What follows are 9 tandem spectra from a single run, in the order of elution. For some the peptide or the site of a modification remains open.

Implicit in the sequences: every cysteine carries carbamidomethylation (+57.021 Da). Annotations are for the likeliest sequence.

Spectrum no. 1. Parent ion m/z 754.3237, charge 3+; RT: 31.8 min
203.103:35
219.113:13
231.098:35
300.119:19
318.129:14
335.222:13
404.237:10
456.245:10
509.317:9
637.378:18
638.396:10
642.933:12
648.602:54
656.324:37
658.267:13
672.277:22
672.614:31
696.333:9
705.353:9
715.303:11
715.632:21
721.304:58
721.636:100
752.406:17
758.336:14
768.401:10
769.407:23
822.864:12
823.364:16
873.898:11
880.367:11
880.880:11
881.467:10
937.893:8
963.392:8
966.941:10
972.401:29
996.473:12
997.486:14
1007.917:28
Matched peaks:
ion	m/z
a2	203.103
b2	231.098
b3-18	300.119
b3	318.129
y3	335.222
y16-98^2	823.364
y17-98^2	873.898
b17^2	880.367
y19-98^2	966.941
Peptide candidates:
1. TESVTSGPM[+15.9949]SPEGS[+79.9663]PSK[+4.0251]S[+79.9663]PSK[+4.0251] 0.35
2. TESVTSGPM[+15.9949]S[+79.9663]PEGSPSK[+4.0251]S[+79.9663]PSK[+4.0251] 0.25
3. TESVTSGPM[+15.9949]SPEGSPS[+79.9663]K[+4.0251]S[+79.9663]PSK[+4.0251] 0.05
4. TESVTSGPM[+15.9949]S[+79.9663]PEGS[+79.9663]PSK[+4.0251]SPSK[+4.0251] 0.05
Same sequence; the site is what is uncertain.

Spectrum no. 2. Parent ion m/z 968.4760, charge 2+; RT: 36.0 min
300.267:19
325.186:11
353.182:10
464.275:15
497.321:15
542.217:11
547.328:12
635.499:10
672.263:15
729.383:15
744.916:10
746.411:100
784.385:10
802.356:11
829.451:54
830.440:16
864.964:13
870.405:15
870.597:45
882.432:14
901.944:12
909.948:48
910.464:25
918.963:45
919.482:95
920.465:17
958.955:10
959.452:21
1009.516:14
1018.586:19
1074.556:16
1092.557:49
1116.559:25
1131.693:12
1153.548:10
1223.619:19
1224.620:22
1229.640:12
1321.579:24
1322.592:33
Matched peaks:
ion	m/z
y4	464.275
b6-18	542.217
y7-17	729.383
y7	746.411
y8-98	829.451
y16^2	882.432
precursor-98^2	919.482
precursor-18^2	959.452
b10	1009.516
y10-98	1018.586
b11-98	1092.557
y10	1116.559
y11-98	1131.693
y11	1229.640
Peptide candidates:
1. TAGNSEFLGK[+4.0251]T[+79.9663]PGQNAQK[+4.0251] 0.90
Calculated monoisotopic mass: 1934.9339 Da; Protein's organism: Homo sapiens; Order not shown by the fragments: T1-A2, G3-F7, G9-K10, P12-Q14, N15-K18

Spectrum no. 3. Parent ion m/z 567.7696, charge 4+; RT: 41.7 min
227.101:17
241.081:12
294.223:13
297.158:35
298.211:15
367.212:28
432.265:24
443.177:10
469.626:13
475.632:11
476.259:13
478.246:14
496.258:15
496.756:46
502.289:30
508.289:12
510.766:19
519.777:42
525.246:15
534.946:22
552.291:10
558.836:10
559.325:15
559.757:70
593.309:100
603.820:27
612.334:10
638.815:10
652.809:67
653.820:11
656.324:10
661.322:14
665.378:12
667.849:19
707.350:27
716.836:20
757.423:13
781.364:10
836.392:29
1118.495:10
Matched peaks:
ion	m/z
int PE	227.101
y5^2	297.158
y3	367.212
b4-98	432.265
int PESE	443.177
b9-98^2	476.259
y4-18	478.246
y4	496.258
b10-98^2	519.777
b9^2	525.246
b10-18^2	559.757
y5	593.309
b12-98^2	603.820
b12^2	652.809
b13-98^2	667.849
y6	707.350
b13^2	716.836
b7-98	757.423
b14^2	781.364
y7	836.392
Peptide candidates:
1. R[+6.0201]SS[+79.9663]LPLDHGSPAQENPESEK[+4.0251] 0.65
2. R[+6.0201]S[+79.9663]SLPLDHGSPAQENPESEK[+4.0251] 0.30
Same sequence; the site is what is uncertain.
Protein's organism: Homo sapiens

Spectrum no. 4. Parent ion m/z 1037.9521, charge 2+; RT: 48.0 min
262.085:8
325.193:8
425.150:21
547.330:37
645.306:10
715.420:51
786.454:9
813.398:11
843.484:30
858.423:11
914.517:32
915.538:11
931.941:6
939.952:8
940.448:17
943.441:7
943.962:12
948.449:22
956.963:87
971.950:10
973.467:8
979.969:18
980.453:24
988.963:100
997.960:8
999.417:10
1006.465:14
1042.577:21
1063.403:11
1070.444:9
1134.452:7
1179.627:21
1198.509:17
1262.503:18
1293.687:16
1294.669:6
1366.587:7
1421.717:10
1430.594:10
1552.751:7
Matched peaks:
ion	m/z
b2	262.085
b3	425.150
y5-98	547.330
y5	645.306
y7-98	715.420
y8-98	786.454
y7	813.398
y9-98	843.484
y16-98^2	858.423
y10-98	914.517
precursor-98^2	988.963
b8-64	999.417
y11-98	1042.577
b8	1063.403
b9-64	1070.444
b9	1134.452
y12-98	1179.627
b11-64	1198.509
b11	1262.503
y13-98	1293.687
b13-64	1366.587
b13	1430.594
Peptide candidates:
1. M[+15.9949]NYMQNHQAGAPAPSLS[+79.9663]R[+6.0201] 0.50
2. M[+15.9949]NYMQNHQAGAPAPS[+79.9663]LSR[+6.0201] 0.45
Same sequence; the site is what is uncertain.
Protein's organism: Homo sapiens

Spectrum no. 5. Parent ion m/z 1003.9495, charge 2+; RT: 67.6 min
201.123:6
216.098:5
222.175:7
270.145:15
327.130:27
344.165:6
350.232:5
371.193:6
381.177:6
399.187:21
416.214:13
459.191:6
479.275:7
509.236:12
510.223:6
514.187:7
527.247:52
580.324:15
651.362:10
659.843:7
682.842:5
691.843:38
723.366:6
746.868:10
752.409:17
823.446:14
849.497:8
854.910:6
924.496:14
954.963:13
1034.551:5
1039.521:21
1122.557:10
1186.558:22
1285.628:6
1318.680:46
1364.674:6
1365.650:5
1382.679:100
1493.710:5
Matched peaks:
ion	m/z
b2	201.123
y2	222.175
b3-98	270.145
int PVM[+15.9949]	344.165
y3	350.232
b4-98	399.187
int PVM[+15.9949]D	459.191
y4	479.275
b5-98	527.247
y5	580.324
y6	651.362
y13-64^2	659.843
y13-18^2	682.842
y13^2	691.843
b7-98	723.366
y14-18^2	746.868
y7	752.409
y8	823.446
y16-98^2	854.910
y9	924.496
precursor-98^2	954.963
y10	1039.521
y11-64	1122.557
y11	1186.558
y12	1285.628
y13-64	1318.680
y13-18	1364.674
y13-17	1365.650
y13	1382.679
y14-17	1493.710
Peptide candidates:
1. SLS[+79.9663]EQPVM[+15.9949]DTATATEQAK[+4.0251] 0.98
Calculated monoisotopic mass: 2005.8853 Da; Protein's organism: Homo sapiens; Order not shown by the fragments: S1-L2, S3-Q5, A17-K18

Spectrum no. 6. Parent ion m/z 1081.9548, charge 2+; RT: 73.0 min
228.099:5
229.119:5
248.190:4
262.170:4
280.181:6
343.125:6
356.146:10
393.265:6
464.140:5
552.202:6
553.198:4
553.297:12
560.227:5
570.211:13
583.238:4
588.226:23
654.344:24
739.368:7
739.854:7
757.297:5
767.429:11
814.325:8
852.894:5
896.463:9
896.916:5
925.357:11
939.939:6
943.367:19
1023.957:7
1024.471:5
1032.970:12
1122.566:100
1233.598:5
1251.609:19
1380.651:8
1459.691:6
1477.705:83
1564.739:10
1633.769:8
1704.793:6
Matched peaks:
ion	m/z
y2-18	262.170
y2	280.181
b4-18	343.125
int PEE	356.146
y3	393.265
y4	553.297
b7-98	588.226
y5	654.344
y6	767.429
b9-98	814.325
y15-98^2	852.894
y7	896.463
y17-98^2	939.939
b10-98	943.367
precursor-98^2	1032.970
y9	1122.566
y10-18	1233.598
y10	1251.609
y11	1380.651
y12-18	1459.691
y12	1477.705
y13	1564.739
y14-98	1633.769
y15-98	1704.793
Peptide candidates:
1. GESSAS[+79.9663]SPEEPEEITCLEK[+4.0251] 0.65
2. GESS[+79.9663]ASSPEEPEEITCLEK[+4.0251] 0.20
3. GESSASS[+79.9663]PEEPEEITCLEK[+4.0251] 0.10
4. GES[+79.9663]SASSPEEPEEITCLEK[+4.0251] 0.05
Same sequence; the site is what is uncertain.
Protein's organism: Homo sapiens

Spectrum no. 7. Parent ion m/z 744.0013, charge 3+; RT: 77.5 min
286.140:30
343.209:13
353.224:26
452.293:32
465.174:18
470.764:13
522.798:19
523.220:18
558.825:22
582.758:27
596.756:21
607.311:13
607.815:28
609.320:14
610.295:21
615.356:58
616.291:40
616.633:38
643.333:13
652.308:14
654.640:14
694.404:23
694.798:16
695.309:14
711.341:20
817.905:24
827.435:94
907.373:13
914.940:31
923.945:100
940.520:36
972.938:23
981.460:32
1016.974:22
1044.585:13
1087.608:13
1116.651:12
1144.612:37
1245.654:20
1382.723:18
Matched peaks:
ion	m/z
b3	286.140
y3	353.224
y4	452.293
int DPDH	465.174
y8-98^2	470.764
b10^2	523.220
b11^2	596.756
y5	615.356
precursor-98^3	711.341
y14-98^2	817.905
y7-98	827.435
y16-98^2	923.945
y8-98	940.520
y16^2	972.938
y17-98^2	981.460
y18-98^2	1016.974
y10-98	1144.612
y11-98	1245.654
y12-98	1382.723
Peptide candidates:
1. VADPDHDHTGFLT[+79.9663]EYVATR[+6.0201] 0.99
Calculated monoisotopic mass: 2228.9835 Da; Protein's organism: Homo sapiens; Order not shown by the fragments: V1-D3, P4-G10, L12-E14, A17-R19

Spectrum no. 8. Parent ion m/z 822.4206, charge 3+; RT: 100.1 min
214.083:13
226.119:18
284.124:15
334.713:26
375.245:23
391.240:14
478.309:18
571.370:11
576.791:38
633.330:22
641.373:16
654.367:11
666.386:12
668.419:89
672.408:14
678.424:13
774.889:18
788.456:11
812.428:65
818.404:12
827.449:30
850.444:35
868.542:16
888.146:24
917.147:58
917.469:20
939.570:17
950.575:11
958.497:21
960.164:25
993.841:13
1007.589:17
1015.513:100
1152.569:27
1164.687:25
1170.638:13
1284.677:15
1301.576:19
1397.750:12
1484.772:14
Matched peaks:
ion	m/z
y6^2	334.713
y3	375.245
b3	391.240
y5	571.370
b6-98	654.367
y6	668.419
b16-98^2	850.444
y8	868.542
y9	939.570
y11	1164.687
b11	1301.576
Peptide candidates:
1. VER[+6.0201]PPS[+79.9663]PFSM[+15.9949]APQASLPPVPPR[+6.0201] 0.75
2. VER[+6.0201]PPSPFS[+79.9663]M[+15.9949]APQASLPPVPPR[+6.0201] 0.10
Same sequence; the site is what is uncertain.
Protein's organism: Homo sapiens

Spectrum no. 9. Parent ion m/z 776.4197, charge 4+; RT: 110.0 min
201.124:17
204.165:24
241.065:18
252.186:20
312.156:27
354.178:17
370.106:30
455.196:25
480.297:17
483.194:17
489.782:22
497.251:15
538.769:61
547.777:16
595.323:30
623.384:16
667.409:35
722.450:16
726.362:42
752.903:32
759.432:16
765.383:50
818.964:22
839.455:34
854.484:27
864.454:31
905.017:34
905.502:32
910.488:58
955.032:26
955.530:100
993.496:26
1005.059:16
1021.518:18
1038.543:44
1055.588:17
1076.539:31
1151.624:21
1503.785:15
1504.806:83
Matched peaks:
ion	m/z
int TV	201.124
int AK[+4.0251]	204.165
y2	252.186
int PQQ	354.178
y4	480.297
b9^2	497.251
b10-18^2	538.769
b10^2	547.777
y5	595.323
b7-98	667.409
y6	726.362
y13^2	752.903
b7	765.383
y14^2	818.964
y7	839.455
y15^2	854.484
b8	864.454
y16^2	905.017
y8	910.488
y17^2	955.530
b9	993.496
y18^2	1005.059
y9-17	1021.518
y9	1038.543
y19^2	1055.588
b10-18	1076.539
y10	1151.624
y13	1504.806
Peptide candidates:
1. TS[+79.9663]PK[+4.0251]PAVVETVTTAK[+4.0251]PQQIQALMDEVTK[+4.0251] 0.90
2. T[+79.9663]SPK[+4.0251]PAVVETVTTAK[+4.0251]PQQIQALMDEVTK[+4.0251] 0.10
Same sequence; the site is what is uncertain.
Calculated monoisotopic mass: 3101.6473 Da; Protein's organism: Homo sapiens; Order not shown by the fragments: T1-V7, P16-Q18, E25-V26, T27-K28

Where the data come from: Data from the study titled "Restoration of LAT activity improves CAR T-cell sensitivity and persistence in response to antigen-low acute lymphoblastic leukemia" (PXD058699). The sample derives from Homo sapiens. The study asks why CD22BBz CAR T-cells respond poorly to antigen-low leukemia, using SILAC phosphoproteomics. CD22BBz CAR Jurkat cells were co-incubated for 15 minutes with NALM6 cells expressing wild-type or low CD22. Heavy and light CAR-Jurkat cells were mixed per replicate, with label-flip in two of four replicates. Sample conditions: strain: Jurkat (CD22BBz CAR clone) co-incubated with NALM6; material: cells; time: 15 min co-incubation; extract: phosphopeptides (TiO2 and Fe-NTA enrichment); fraction: high pH fraction 5. Proteins were cut into peptides with trypsin. Fragmentation was carried out by HCD, with Q Exactive HF-X as the instrument.